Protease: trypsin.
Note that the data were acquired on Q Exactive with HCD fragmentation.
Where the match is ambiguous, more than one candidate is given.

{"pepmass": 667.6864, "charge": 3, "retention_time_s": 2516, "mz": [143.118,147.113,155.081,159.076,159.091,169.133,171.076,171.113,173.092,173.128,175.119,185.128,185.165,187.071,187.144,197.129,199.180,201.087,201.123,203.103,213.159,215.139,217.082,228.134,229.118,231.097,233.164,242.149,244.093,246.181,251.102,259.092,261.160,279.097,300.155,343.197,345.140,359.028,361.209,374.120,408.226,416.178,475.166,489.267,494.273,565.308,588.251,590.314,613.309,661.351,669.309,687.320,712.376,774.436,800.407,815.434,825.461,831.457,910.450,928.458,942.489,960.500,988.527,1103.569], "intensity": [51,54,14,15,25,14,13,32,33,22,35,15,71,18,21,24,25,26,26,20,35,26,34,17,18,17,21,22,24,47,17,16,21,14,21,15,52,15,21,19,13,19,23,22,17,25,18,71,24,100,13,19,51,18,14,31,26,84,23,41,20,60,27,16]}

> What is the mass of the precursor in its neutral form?
2000.037 Da, the result of (m/z minus 1.00728) times 3.

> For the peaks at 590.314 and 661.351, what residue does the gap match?
Measured gap 71.037 versus residue mass 71.037: a match to alanine (A).

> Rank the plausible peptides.
VLTDEELAGIEGLATQDVK 99%

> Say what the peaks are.
661.351 = y6 | 831.457 = y8 | 590.314 = y5 | 185.165 = a2 | 960.500 = y9 | 147.113 = y1 | 345.140 = TQD internal | 143.118 = GI-28 internal | 246.181 = y2 | 928.458 = b9 | 213.159 = b2 | 217.082 = TD internal | 173.092 = AT internal | 171.113 = GI internal | 215.139 = LT internal | 244.093 = QD internal | 197.129 = LT-18 internal | 475.166 = TDEE internal | 910.450 = b9-18 | 242.149 = LAG internal | 489.267 = y4 | 361.209 = y3 | 300.155 = GIE internal | 187.144 = LT-28 internal | 942.489 = y9-18 | 374.120 = DEE internal | 416.178 = ATQD internal | 687.320 = b6 | 774.436 = y7 | 187.071 = EG internal | 231.097 = EE-28 internal | 259.092 = EE internal | 159.076 = EG-28 internal | 185.128 = LA internal | 343.197 = y3-18 | 155.081 = AT-18 internal | 800.407 = b7 | 669.309 = b6-18

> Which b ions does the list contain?
b2, b6, b7 and b9.